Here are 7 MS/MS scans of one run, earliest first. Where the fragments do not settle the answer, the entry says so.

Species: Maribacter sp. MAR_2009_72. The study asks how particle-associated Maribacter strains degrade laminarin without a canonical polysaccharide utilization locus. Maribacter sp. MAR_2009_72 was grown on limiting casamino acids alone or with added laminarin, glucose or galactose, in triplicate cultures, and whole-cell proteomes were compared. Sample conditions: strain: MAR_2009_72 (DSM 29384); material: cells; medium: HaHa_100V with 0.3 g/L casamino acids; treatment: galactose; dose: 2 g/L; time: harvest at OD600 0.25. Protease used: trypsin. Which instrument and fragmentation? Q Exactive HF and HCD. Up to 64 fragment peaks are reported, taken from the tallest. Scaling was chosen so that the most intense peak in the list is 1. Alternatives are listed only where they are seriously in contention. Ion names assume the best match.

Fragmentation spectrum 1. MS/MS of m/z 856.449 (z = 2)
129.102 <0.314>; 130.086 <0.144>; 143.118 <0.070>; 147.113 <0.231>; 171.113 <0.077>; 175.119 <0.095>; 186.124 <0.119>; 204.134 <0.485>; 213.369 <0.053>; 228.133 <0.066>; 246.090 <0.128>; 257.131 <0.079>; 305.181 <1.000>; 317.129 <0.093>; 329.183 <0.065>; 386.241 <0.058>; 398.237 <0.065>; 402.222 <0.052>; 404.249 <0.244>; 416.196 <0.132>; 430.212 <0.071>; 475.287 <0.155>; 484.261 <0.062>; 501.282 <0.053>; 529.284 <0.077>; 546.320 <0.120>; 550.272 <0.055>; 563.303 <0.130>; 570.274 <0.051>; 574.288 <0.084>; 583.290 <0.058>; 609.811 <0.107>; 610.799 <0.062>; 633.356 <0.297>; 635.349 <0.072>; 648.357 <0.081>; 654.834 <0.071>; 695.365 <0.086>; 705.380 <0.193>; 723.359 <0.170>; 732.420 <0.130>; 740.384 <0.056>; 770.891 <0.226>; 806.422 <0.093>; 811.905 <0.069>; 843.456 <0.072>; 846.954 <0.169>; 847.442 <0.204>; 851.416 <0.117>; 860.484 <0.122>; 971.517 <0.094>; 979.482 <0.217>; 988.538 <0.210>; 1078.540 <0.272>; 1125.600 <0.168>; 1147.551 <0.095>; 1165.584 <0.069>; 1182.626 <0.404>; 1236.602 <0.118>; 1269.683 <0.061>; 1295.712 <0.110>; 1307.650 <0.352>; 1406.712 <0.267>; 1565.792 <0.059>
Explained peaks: 305.18 -> y3, 204.13 -> y2, 1182.63 -> y12, 1307.65 -> b13, 129.10 -> y1-H2O, 633.36 -> y7, 1078.54 -> b10, 1406.71 -> b14, 404.25 -> y4, 147.11 -> y1, 770.89 -> y15++, 979.48 -> b9, 988.54 -> y10, 847.44 -> precursor-NH3++, 705.38 -> y14++, 723.36 -> b7, 846.95 -> precursor-H2O++, 1125.60 -> y11, 475.29 -> y5, 130.09 -> y1-NH3, 416.20 -> b4, 563.30 -> y11++, 732.42 -> y8, 246.09 -> internal MN, 860.48 -> y9, 546.32 -> y6, 186.12 -> y2-H2O, 1236.60 -> b12, 851.42 -> b8, 1295.71 -> y13, 609.81 -> b12-H2O++, 1147.55 -> b11-H2O, 971.52 -> y10-NH3, 806.42 -> y16++, 317.13 -> internal AMN, 695.37 -> a7, 574.29 -> b11-H2O++, 648.36 -> y13++, 171.11 -> b2, 529.28 -> b5, 843.46 -> y9-NH3, 430.21 -> internal AMNL, 143.12 -> a2, 1165.58 -> b11, 228.13 -> internal NL, 329.18 -> internal VSAA, 386.24 -> y4-H2O, 583.29 -> b11++, 501.28 -> a5
Top hit: VAMNLGHQQVSAAVTGK via the M+1 peak [firm, 99%]

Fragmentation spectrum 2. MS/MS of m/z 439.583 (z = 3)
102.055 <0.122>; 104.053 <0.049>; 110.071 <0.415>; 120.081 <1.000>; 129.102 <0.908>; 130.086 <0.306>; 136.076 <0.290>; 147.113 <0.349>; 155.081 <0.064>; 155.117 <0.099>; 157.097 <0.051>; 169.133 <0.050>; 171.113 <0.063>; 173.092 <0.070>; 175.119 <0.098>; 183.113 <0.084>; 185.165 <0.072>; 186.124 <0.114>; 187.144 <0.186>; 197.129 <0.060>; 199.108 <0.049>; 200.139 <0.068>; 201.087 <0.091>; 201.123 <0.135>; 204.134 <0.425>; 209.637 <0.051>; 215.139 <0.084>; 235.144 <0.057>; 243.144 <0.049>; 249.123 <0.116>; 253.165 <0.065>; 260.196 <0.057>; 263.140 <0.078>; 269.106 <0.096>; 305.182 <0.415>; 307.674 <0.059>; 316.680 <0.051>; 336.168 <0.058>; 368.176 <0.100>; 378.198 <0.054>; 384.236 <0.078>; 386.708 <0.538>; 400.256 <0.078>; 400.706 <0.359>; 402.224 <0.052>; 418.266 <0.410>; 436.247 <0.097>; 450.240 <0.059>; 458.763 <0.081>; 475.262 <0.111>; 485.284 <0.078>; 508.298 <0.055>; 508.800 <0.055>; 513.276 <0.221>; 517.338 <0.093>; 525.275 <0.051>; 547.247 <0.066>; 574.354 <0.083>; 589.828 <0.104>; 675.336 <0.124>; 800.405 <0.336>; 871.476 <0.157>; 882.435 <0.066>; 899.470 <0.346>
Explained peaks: 120.08 -> imm(F), 129.10 -> y1-H2O, 204.13 -> y2, 305.18 -> y3, 418.27 -> y4, 400.71 -> b7++, 147.11 -> y1, 899.47 -> b8, 800.41 -> b7, 130.09 -> y1-NH3, 513.28 -> b4, 187.14 -> internal LT-CO, 871.48 -> a8, 201.12 -> y4-NH3++, 102.06 -> imm(E), 186.12 -> y2-H2O, 517.34 -> y5, 215.14 -> internal LT, 574.35 -> y6, 485.28 -> a4, 400.26 -> y4-H2O, 384.24 -> b3, 253.17 -> b2-NH3, 197.13 -> internal LT-H2O, 450.24 -> b8++, 157.10 -> internal GV, 209.64 -> y4++
Top hit: IRNEFT(-h2o)GVLTGK [good, 85%]; else none of these [speculative, 15%]

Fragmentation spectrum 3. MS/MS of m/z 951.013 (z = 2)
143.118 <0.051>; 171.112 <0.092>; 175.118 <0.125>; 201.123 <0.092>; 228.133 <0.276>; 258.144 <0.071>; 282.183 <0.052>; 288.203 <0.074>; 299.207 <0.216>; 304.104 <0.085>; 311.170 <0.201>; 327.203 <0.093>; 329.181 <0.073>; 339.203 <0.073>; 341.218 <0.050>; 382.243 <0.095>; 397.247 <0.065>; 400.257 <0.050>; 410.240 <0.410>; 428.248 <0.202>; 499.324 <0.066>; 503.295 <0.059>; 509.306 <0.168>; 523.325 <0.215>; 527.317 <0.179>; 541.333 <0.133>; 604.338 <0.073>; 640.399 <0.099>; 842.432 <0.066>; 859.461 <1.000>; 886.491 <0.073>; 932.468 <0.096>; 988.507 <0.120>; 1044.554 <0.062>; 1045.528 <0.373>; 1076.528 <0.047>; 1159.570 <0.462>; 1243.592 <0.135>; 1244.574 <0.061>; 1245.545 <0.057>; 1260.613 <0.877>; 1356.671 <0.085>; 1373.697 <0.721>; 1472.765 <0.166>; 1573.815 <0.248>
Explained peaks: 859.46 -> y8, 1260.61 -> y12, 1373.70 -> y13, 1159.57 -> y11, 410.24 -> b5-H2O, 1045.53 -> y10, 228.13 -> b3, 1573.82 -> y15, 299.21 -> a4, 428.25 -> b5, 311.17 -> internal LTN-H2O, 527.32 -> b6, 509.31 -> b6-H2O, 1472.77 -> y14, 1243.59 -> y12-NH3, 175.12 -> y1, 988.51 -> y9, 640.40 -> b7, 327.20 -> b4, 171.11 -> b2, 201.12 -> internal VT, 1356.67 -> y13-NH3, 288.20 -> y2, 329.18 -> internal LTN, 604.34 -> y5, 258.14 -> internal GVT, 499.32 -> a6, 842.43 -> y8-NH3, 503.30 -> y4, 143.12 -> a2, 400.26 -> a5
Top hit: VAGVTVLTNGQ(deam)PGTTSQIR via the M+1 peak [good, 85%]; else none of these [speculative, 15%]

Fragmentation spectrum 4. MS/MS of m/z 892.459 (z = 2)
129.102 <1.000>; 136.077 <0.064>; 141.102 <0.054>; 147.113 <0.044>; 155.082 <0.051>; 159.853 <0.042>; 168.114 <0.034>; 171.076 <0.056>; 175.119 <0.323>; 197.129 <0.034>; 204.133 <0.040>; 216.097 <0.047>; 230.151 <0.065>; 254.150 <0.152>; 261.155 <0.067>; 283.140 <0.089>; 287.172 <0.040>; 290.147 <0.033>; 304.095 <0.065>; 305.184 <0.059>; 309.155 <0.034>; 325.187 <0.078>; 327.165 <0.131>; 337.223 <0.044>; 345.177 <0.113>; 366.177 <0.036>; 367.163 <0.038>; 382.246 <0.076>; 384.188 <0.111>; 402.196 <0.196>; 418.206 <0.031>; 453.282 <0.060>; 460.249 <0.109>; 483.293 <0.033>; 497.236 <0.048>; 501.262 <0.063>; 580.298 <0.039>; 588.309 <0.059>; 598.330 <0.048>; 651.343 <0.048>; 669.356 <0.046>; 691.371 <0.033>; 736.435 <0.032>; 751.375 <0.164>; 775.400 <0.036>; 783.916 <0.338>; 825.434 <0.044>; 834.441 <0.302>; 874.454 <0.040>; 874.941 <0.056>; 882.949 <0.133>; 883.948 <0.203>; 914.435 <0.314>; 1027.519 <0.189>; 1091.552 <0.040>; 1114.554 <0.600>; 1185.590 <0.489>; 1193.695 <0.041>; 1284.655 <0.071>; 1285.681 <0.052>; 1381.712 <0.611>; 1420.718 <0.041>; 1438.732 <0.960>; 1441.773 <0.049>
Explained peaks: 1438.73 -> y13, 1381.71 -> y12, 1114.55 -> y9, 1185.59 -> y10, 783.92 -> y14++, 175.12 -> y1, 914.44 -> y7, 834.44 -> y15++, 402.20 -> b4, 1027.52 -> y8, 751.38 -> y6, 254.15 -> internal GPV, 882.95 -> precursor-H2O++, 327.17 -> b3-H2O, 345.18 -> b3, 384.19 -> b4-H2O, 460.25 -> y4, 325.19 -> internal GPVA, 382.25 -> internal KGPV, 1284.66 -> y11, 230.15 -> internal TK, 136.08 -> imm(Y), 588.31 -> y5, 155.08 -> internal GP, 651.34 -> b7-H2O, 669.36 -> b7, 825.43 -> y15-H2O++, 1420.72 -> y13-H2O, 287.17 -> internal TKG, 775.40 -> y14-NH3++, 197.13 -> internal PV, 290.15 -> y2
Top hit: N(deam)TKGPVASIYYQGLDR via the M+1 peak [good, 90%]

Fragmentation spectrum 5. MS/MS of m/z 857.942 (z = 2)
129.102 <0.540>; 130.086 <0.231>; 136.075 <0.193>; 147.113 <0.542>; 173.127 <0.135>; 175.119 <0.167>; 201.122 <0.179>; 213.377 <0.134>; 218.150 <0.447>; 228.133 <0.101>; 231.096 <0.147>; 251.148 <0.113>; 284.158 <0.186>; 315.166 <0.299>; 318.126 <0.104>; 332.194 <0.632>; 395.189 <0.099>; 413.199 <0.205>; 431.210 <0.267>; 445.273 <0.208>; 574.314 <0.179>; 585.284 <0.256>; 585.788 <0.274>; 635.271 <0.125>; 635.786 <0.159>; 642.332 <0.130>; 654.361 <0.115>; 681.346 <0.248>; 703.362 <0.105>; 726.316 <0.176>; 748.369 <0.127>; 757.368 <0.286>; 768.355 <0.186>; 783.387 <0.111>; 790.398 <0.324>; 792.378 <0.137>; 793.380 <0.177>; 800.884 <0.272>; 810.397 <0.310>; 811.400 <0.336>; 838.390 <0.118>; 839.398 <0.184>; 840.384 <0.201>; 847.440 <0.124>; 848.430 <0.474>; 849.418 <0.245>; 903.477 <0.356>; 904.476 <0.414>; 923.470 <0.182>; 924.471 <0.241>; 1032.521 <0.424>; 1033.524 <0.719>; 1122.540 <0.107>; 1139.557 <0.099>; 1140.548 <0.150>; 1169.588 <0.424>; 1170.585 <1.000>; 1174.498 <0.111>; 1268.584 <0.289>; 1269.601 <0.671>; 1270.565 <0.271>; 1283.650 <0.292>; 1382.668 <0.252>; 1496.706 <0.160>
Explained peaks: 1170.59 -> y10 13C, 1033.52 -> y9 13C, 332.19 -> y3, 147.11 -> y1, 129.10 -> y1-H2O, 848.43 -> precursor-NH3++, 218.15 -> y2, 1032.52 -> y9, 1169.59 -> y10, 904.48 -> y8 13C, 903.48 -> y8, 811.40 -> b7 13C, 790.40 -> y7, 810.40 -> b7, 315.17 -> y3-NH3, 1268.58 -> b11, 585.79 -> y10++ 13C, 431.21 -> b4, 585.28 -> y10++, 681.35 -> b6, 924.47 -> b8 13C, 130.09 -> y1-NH3, 445.27 -> y4, 413.20 -> b4-H2O, 284.16 -> b3-H2O, 923.47 -> b8, 201.12 -> b2, 574.31 -> y5, 793.38 -> b7-H2O 13C, 231.10 -> internal TE, 792.38 -> b7-H2O, 173.13 -> a2, 748.37 -> b13++, 251.15 -> internal LH, 703.36 -> y6, 228.13 -> internal IN, 1139.56 -> b10
Top hit: LSTELHELSEEINAK via the M+2 peak [firm, 99%]

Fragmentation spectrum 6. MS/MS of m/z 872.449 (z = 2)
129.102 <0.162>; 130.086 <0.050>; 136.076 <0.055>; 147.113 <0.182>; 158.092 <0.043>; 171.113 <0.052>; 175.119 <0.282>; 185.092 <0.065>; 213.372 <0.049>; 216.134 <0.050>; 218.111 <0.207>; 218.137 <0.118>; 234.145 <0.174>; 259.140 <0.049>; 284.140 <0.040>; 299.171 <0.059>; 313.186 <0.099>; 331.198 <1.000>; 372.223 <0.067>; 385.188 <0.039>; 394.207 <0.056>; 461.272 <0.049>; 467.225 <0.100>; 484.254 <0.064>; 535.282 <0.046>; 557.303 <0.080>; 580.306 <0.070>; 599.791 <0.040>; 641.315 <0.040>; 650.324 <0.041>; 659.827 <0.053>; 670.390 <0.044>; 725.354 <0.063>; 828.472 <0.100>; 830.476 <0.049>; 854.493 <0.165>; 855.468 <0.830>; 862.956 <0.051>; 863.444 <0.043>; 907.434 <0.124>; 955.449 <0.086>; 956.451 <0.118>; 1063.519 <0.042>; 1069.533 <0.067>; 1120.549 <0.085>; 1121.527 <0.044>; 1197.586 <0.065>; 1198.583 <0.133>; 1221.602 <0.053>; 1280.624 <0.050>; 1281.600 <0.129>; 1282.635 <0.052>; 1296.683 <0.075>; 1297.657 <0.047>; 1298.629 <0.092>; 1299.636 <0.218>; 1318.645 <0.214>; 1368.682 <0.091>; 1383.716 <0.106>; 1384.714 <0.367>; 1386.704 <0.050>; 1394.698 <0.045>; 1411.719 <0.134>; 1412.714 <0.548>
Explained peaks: 331.20 -> y3, 1412.71 -> b11 13C, 1384.71 -> a11 13C, 1299.64 -> b10 13C, 147.11 -> y1, 234.15 -> y2, 129.10 -> y1-H2O, 1411.72 -> b11, 1198.58 -> b9 13C, 1281.60 -> b10-NH3, 956.45 -> b7 13C, 1383.72 -> a11, 313.19 -> y3-H2O, 1298.63 -> b10, 955.45 -> b7, 557.30 -> y10-NH3++, 1197.59 -> b9, 725.35 -> b5, 136.08 -> imm(Y), 1280.62 -> b10-H2O, 216.13 -> y2-H2O, 130.09 -> y1-NH3, 1394.70 -> b11-NH3
Top hit: YREYLTELETIPSK via the M+2 peak [good, 90%]

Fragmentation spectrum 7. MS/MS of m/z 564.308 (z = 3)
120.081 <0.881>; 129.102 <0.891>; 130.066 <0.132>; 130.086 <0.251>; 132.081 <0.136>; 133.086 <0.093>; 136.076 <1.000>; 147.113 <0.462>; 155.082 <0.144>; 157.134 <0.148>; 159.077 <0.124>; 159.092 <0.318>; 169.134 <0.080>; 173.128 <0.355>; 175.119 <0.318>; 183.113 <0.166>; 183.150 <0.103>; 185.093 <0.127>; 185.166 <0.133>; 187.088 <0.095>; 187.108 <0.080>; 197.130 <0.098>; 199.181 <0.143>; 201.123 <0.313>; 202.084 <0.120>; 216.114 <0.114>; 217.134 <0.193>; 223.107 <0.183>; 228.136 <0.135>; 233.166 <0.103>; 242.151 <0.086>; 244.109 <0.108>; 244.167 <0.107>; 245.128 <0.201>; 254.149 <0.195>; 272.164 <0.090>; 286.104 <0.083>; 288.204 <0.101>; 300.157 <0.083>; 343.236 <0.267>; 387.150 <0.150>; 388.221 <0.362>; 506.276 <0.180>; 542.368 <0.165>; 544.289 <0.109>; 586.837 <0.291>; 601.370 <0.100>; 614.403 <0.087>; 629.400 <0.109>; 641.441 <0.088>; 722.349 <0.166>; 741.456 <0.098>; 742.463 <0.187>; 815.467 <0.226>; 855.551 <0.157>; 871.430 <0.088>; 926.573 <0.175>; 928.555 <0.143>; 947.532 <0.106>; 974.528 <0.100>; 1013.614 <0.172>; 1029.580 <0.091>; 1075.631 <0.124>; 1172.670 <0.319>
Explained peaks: 129.10 -> y1-H2O, 120.08 -> imm(F), 147.11 -> y1, 388.22 -> y4, 173.13 -> a2, 1172.67 -> y11, 201.12 -> b2, 586.84 -> y11++, 130.09 -> y1-NH3, 815.47 -> y8, 183.11 -> b2-H2O, 928.56 -> y9, 1075.63 -> y10, 629.40 -> y6, 300.16 -> internal TTP, 187.11 -> y2-NH3
Top hit: ISDTTPFLADLKPSGK via the M+1 peak [fair, 70%]; else ISDTTPFIADLKPSGK via the M+1 peak [speculative, 30%]
The I/L forms fit the peaks equally well.